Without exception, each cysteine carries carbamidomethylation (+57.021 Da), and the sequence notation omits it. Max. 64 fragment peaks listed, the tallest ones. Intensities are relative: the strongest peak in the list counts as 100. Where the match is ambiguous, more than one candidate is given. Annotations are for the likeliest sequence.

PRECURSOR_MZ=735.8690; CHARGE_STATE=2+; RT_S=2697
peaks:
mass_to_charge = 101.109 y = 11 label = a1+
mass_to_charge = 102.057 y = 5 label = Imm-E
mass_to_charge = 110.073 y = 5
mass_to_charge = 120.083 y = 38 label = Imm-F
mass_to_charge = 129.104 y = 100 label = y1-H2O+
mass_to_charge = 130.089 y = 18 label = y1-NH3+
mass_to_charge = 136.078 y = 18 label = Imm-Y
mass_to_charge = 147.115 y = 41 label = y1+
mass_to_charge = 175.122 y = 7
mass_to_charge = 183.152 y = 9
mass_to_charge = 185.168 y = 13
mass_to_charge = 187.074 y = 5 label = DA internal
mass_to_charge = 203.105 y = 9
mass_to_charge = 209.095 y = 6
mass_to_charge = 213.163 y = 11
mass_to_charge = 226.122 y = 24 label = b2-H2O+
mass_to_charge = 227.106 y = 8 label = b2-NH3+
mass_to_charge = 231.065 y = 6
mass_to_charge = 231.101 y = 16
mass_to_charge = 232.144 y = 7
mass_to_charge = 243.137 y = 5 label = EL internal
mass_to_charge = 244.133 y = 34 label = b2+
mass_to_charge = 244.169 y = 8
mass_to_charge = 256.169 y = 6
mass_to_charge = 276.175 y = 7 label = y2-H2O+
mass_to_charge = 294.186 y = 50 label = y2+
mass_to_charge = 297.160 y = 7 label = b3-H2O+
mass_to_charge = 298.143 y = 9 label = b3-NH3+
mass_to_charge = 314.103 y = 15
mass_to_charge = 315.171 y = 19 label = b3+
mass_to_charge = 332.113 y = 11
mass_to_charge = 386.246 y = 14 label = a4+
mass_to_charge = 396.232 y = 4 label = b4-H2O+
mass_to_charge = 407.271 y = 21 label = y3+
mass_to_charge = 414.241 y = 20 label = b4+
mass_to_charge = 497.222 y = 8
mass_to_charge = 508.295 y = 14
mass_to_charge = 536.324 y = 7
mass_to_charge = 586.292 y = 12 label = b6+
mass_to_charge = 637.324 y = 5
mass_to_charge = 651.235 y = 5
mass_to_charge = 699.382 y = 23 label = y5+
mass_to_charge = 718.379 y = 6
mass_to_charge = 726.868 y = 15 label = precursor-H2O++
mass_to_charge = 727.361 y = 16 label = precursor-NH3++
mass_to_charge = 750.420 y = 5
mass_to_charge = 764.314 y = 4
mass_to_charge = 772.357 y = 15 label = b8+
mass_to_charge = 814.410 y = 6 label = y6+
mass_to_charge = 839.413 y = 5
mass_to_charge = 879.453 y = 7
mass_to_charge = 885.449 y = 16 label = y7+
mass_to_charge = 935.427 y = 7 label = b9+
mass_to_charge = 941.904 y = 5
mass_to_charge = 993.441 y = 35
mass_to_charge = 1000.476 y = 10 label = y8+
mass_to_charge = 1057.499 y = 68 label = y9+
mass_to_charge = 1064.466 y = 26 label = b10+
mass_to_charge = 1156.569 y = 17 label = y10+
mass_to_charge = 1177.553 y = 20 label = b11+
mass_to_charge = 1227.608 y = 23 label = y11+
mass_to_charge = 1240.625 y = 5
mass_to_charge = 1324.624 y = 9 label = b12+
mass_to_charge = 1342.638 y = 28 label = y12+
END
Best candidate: KDAVGDADYELFK
Posterior probability: 0.99
Runners-up: none found
Mods: none | Theoretical neutral mass: 1469.7038 Da | Explained intensity: 76% | Bond coverage: 12 of 12 | Species: Brochothrix thermosphacta | Neutral mass: 1469.723 Da | Order not fixed by the main ion series: none

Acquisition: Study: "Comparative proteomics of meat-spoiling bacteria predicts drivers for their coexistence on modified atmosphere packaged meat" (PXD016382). Conditions of this sample: material: bacterial cells; medium: meat simulation medium; time: exponential growth phase. The enzyme used for digestion was trypsin. Mass spectrometer: Q Exactive HF-X. Fragmentation method: HCD.